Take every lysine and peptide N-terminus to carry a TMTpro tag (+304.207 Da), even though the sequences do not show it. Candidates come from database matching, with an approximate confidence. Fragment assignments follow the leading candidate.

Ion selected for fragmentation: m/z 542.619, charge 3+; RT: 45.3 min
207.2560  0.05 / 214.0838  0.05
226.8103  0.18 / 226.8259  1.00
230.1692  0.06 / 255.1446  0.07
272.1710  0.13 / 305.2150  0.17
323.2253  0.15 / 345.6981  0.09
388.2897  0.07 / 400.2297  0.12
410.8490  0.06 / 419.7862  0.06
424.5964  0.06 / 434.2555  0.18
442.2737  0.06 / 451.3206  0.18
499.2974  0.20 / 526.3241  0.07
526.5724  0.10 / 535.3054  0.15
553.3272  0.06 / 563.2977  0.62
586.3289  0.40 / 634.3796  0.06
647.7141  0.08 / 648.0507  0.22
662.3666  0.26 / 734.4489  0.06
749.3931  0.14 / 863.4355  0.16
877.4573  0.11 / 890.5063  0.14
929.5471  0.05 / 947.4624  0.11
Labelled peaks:
mz,ion
272.17,y2 +PR
400.23,y3 +Q
499.30,y4 +V
586.33,y5 +S
749.39,y6 +Y
863.44,y7 +N
434.26,b1 +E
563.30,b2 +E
662.37,b3 +V
877.46,b5 +TN
255.14,y2-NH3
947.46,y8-NH3
535.31,a2
305.22,whole tag
Call: EEVTNYSVQPR (0.99)
Mods: only the fixed ones; Molecular formula: C64[13C]7H113N17[15N]2O24; Theoretical neutral mass: 1624.8381 Da; Intensity explained: 49%; Bonds covered: 9 of 10; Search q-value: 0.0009; Observed mass: 1624.835 Da; Residues the ladder does not order: P10-R11

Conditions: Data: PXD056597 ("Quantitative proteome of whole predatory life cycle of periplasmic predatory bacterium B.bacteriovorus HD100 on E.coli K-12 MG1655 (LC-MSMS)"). The biological source of the sample is Bdellovibrio bacteriovorus HD100. Sample details: strain: HD100 and K-12 MG1655; material: cell pellet; genotype: wild type; medium: Ca/HEPES buffer. Digested with trypsin. The instrument used was Orbitrap Fusion Lumos.